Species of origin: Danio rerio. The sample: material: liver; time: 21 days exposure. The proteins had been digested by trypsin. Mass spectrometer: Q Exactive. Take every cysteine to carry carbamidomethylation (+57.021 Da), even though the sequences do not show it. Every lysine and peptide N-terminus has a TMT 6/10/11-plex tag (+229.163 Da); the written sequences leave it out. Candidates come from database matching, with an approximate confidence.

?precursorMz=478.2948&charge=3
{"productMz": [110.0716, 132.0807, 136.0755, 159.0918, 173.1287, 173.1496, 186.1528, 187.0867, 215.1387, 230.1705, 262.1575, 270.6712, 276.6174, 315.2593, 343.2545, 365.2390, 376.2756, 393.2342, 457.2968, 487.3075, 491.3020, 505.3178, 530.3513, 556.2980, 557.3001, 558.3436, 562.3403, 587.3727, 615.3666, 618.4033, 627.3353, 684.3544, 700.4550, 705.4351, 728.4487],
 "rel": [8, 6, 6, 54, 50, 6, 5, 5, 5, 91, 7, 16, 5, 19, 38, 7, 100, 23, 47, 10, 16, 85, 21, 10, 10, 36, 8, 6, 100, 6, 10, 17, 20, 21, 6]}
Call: LNTGISLEK (99%)
Mods: only the fixed ones; Precursor mass error: -5.4 ppm; Share of listed intensity explained: 69%; Bonds covered: 8 of 8; Source protein: Pyruvate carboxylase (pcxa, A0A0R4IFJ4); Protein's organism: Danio rerio; Neutral mass: 1431.863 Da; Order not shown by the fragments: none
Fragment assignments:
376.2756 y(1)
505.3178 y(2)
618.4033 y(3)
705.4351 y(4)
343.2545 b(1)
457.2968 b(2)
558.3436 b(3)
615.3666 b(4)
728.4487 b(5)
487.3075 y(2)-H2O
315.2593 a(1)
530.3513 a(3)
587.3727 a(4)
700.4550 a(5)
230.1705 whole tag